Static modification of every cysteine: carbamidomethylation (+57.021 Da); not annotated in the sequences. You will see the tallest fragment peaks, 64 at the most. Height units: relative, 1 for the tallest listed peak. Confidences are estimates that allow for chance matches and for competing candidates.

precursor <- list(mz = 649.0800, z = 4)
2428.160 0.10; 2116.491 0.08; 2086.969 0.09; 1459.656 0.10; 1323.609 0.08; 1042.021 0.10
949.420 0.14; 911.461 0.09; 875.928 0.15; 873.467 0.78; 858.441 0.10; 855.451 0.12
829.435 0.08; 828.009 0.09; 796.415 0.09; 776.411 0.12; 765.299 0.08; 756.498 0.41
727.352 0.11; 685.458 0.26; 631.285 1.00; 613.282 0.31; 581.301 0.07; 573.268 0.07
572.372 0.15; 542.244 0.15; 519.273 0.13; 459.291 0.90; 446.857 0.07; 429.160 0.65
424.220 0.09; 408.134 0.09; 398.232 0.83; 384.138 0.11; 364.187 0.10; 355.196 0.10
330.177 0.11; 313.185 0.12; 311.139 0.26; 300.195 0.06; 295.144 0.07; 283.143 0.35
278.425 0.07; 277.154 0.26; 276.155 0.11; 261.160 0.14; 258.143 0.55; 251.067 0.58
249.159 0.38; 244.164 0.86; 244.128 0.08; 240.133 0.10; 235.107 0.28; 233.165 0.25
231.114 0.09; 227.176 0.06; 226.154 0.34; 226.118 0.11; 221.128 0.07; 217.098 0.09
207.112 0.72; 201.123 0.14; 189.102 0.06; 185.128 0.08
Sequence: FSLYFLAYEDKNDIPKEKDEK at M+1 (confidence 90%)
PTMs: none
Calculated monoisotopic mass: 2591.2795 Da
Matched intensity: 32%
Observed mass: 2592.291 Da (M+1 peak)
Marked peaks:
  631.29 y5-NH3
  873.47 y7
  207.11 a2
  258.14 y2-H2O
  235.11 b2
  875.93 y14++
  519.27 y4
  776.41 y6
  855.45 y7-H2O
  330.18 b3-H2O
  276.16 y2
  364.19 int. SLY
  2428.16 b20-H2O
  355.20 int. PKE
  217.10 b2-H2O
  424.22 int. LYF

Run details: The sample analysed here came from Homo sapiens. Sample conditions: material: colon mucosa biopsy (sigmoid); clinical group: ulcerative colitis (non-inflamed tissue); method: nanoLC C18, Q Exactive Plus, positive DDA, label-free. Cleavage enzyme: trypsin. MS2 fragmentation method: HCD.